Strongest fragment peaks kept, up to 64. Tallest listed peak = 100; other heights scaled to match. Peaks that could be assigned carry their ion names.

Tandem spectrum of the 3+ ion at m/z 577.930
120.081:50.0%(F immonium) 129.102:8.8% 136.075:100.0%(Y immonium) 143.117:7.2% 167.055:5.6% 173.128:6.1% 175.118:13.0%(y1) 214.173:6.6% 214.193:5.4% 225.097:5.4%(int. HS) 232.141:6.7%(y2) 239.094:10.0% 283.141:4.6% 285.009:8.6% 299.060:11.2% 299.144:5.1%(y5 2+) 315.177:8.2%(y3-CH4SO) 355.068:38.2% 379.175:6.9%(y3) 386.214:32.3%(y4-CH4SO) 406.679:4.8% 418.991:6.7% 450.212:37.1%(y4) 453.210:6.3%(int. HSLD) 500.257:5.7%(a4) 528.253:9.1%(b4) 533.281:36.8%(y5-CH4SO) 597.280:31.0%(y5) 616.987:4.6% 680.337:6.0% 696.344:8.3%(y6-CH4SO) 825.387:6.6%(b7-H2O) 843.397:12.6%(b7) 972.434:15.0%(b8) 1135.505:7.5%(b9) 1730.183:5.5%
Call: YNLHSLDEYFAM(+15.99)GR - very strong
PTMs: oxidation on M12; Molecular formula: C77H110N20O24S; Monoisotopic mass: 1730.7723 Da; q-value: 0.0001; Protein: 5-methyltetrahydropteroyltriglutamate--homocysteine S-methyltransferase (ASPBRDRAFT_31046, A0A1L9UI03); Position in protein: 86-99; Organism: Aspergillus brasiliensis; Neutral mass: 1730.768 Da; Residues the ladder does not order: Y1-H4, S5-D7

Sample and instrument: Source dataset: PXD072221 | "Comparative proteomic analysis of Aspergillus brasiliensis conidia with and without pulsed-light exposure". The material is from Aspergillus brasiliensis CBS 101740. Conditions of this sample: strain: CBS 101740; material: conidia; treatment: pulsed light; dose: 1.24 J/cm2. The proteins were cleaved with trypsin. The peptides were measured on Q Exactive HF.